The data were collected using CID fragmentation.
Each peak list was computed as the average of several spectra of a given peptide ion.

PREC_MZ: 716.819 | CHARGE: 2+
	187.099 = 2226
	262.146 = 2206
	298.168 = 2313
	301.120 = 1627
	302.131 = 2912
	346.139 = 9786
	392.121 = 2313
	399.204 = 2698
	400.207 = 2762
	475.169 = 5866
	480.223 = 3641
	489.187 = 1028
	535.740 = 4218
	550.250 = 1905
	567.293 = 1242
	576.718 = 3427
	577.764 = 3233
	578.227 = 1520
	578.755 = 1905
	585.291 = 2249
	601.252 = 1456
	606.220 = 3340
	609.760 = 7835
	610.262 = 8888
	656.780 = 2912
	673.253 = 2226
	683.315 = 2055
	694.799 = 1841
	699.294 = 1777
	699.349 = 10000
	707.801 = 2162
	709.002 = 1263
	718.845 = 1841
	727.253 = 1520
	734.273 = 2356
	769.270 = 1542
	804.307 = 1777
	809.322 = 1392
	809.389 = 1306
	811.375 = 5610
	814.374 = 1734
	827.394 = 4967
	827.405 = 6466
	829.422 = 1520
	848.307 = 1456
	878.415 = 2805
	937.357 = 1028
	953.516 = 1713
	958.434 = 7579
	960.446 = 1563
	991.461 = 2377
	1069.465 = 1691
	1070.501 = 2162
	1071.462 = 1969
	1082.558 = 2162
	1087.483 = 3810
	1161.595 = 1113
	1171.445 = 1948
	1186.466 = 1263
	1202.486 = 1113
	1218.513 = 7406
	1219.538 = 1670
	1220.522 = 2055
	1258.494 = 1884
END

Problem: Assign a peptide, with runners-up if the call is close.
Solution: DVMEMQNSVHSR
Match probability: 0.99

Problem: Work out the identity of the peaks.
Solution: {"187.099": "a2", "262.146": "y2", "346.139": "b3", "392.121": "internal MEM", "399.204": "y3", "475.169": "b4", "535.740": "y9-NH3++", "567.293": "y5-H2O", "578.227": "a5", "585.291": "y5", "601.252": "y10-NH3++", "606.220": "b5", "609.760": "y10++", "610.262": "y10++ isotope", "699.349": "y6", "707.801": "parent-H2O++", "734.273": "b6", "809.389": "y7-H2O", "827.405": "y7", "848.307": "b7", "958.434": "y8", "1069.465": "y9-H2O", "1087.483": "y9", "1171.445": "b10", "1218.513": "y10", "1258.494": "b11"}